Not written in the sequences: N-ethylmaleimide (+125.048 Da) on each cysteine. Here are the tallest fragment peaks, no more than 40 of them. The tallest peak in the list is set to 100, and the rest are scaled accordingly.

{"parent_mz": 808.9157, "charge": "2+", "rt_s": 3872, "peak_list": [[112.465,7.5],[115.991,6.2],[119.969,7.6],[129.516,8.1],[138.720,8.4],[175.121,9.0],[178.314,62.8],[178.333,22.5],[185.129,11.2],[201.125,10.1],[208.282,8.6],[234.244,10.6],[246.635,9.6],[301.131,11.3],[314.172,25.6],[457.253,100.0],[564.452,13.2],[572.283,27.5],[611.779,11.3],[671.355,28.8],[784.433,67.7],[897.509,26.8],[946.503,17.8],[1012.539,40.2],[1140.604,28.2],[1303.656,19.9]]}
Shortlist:
* LAEYQDILVDPANR (confidence 0.99)
PTMs: none
Formula: C71H113N19O24
Calculated monoisotopic mass: 1615.8206 Da
Error: -2.3 ppm
Share of listed intensity explained: 67%
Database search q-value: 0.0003
Neutral mass: 1615.817 Da
Order not shown by the fragments: L1-A2, P11-N13
Matched peaks: 175.12 (y1 +R), 457.25 (y4 +PAN), 572.28 (y5 +D), 671.36 (y6 +V), 784.43 (y7 +L), 897.51 (y8 +I), 1012.54 (y9 +D), 1140.60 (y10 +Q), 1303.66 (y11 +Y), 185.13 (b2 +LA), 314.17 (b3 +E), 946.50 (b8)

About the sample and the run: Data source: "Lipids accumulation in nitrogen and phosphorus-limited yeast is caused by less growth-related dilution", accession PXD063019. The study covers Yarrowia lipolytica and Rhodotorula toruloides. Sample conditions: strain: IFO0880; material: cells; method: label-free data-dependent acquisition, Orbitrap Fusion Lumos. For digestion, trypsin was used. Fragmentation | HCD.